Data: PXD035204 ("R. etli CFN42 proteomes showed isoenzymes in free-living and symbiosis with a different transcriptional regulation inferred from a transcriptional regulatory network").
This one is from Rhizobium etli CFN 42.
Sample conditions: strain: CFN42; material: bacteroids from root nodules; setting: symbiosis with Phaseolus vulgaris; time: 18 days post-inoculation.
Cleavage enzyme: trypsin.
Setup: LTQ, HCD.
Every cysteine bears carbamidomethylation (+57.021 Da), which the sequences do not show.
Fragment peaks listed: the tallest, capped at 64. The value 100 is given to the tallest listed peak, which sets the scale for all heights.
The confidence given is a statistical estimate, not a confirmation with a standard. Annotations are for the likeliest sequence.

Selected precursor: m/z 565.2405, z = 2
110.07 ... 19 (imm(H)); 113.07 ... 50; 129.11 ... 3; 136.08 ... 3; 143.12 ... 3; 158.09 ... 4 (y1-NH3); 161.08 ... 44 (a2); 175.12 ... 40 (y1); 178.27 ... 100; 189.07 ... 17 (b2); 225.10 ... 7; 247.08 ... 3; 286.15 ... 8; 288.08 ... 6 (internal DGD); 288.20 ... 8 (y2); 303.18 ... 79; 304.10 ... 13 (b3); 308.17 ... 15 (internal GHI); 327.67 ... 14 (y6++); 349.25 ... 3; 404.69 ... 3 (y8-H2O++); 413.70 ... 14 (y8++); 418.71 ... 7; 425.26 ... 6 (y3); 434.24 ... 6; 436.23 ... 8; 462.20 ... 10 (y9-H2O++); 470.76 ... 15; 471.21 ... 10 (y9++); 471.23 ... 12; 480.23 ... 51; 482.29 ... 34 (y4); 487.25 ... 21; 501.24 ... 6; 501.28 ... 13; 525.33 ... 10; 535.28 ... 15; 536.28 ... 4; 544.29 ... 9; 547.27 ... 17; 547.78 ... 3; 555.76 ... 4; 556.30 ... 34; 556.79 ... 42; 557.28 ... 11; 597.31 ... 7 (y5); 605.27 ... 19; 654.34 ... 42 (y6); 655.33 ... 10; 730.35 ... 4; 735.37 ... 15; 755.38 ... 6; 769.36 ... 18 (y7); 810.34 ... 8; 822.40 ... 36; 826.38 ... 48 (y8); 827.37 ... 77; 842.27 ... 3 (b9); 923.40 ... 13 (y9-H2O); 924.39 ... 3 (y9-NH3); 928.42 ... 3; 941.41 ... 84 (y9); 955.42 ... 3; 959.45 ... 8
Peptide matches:
* GMDGDGDGHIR (firm)
Modifications: none
Elemental formula: C43H68N16O18S
Error: +4.1 ppm
Explained intensity: 39%
Taxon: Rhizobium etli
Termini: one end was not made by the enzyme